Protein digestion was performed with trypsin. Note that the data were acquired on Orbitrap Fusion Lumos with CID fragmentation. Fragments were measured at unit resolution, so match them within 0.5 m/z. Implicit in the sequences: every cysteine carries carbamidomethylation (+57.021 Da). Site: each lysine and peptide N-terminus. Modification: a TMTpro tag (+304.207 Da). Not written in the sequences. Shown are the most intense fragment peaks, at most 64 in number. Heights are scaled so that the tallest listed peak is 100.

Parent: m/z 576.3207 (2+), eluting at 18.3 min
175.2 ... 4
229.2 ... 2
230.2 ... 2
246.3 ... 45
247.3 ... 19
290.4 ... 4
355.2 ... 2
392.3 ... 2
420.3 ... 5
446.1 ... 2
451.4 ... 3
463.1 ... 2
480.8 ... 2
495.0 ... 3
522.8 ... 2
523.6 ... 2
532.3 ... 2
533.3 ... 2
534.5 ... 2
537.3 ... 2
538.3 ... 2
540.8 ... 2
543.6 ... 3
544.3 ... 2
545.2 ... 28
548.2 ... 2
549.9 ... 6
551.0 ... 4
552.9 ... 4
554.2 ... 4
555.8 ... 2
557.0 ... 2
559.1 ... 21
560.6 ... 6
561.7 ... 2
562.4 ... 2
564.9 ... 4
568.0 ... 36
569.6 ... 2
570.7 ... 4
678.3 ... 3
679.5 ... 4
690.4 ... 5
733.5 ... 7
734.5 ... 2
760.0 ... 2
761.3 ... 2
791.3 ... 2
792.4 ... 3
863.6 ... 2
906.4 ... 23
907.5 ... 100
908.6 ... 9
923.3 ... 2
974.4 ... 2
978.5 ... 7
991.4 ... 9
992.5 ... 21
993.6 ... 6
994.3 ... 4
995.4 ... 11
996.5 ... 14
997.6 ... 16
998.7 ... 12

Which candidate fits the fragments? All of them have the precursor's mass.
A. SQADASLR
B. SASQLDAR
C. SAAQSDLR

Option B. How many b and y ions match? 5 for A, 9 for B and 5 for C.

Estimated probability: 99%
Assignments:
m/z 175.2: y1
m/z 246.3: y2
m/z 463.1: b2
m/z 678.3: b4
m/z 791.3: b5
m/z 906.4: b6